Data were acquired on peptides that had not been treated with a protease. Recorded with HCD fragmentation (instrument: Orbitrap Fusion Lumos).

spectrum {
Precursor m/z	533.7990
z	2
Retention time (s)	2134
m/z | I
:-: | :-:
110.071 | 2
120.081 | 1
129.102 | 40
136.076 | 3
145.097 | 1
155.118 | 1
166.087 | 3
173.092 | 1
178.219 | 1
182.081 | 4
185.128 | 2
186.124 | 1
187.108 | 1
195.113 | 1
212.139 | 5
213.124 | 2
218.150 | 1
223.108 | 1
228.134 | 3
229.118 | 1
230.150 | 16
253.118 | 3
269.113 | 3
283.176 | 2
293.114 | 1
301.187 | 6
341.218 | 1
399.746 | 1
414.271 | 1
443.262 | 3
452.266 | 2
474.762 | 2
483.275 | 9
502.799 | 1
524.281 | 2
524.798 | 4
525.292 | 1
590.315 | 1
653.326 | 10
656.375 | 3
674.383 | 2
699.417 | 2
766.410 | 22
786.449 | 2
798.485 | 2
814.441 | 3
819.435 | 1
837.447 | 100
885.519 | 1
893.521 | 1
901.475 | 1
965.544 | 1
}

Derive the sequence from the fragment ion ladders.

A neutral mass of 1065.583 Da follows from the precursor at m/z 533.7990 with charge 2+.

Take water plus a proton (19.018) as the start and read the y series from the C-terminus:
y1 182.081: +163.063 = Y
y2 269.113: +87.032 = S
y4 524.281: +255.168 = possibly R + V
y5 653.326: +129.045 = E
y6 766.410: +113.084 = L/I
y7 837.447: +71.037 = A
y8 965.544: +128.097 = K
Last y ion to whole peptide (MH+): 101.05 = T

We read the b series from the N-terminus, starting from a proton (1.007):
b2 230.150: +229.143 = possibly K + T
b3 301.187: +71.037 = A
b4 414.271: +113.084 = L/I
b6 699.417: +285.146 = possibly E + R, or V + W
b7 798.485: +99.068 = V
b8 885.519: +87.034 = S
Gap from the last b ion to MH+ - H2O: 163.06 = Y

From b 699.417, y 524.281 and the neutral mass: 156.10 = R

The matched sequence, TKALERVSY, has a theoretical mass of 1065.582 Da. These steps cannot tell L from I.

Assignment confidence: high, 99%
Fragment annotation: imm. Y (136.076), y1 (182.081), AL internal (185.128), VS internal (187.108), b2-H2O (212.139), b2-NH3 (213.124), b2 (230.150), y2 (269.113), b3-H2O (283.176), b3 (301.187), b7^2+ (399.746), b4 (414.271), b8^2+ (443.262), y8-NH3^2+ (474.762), y8^2+ (483.275), y4 (524.281), precursor-H2O^2+ (524.798), y5 (653.326), b6 (699.417), y6 (766.410), b7 (798.485), y7-H2O (819.435), y7 (837.447), b8 (885.519), y8 (965.544)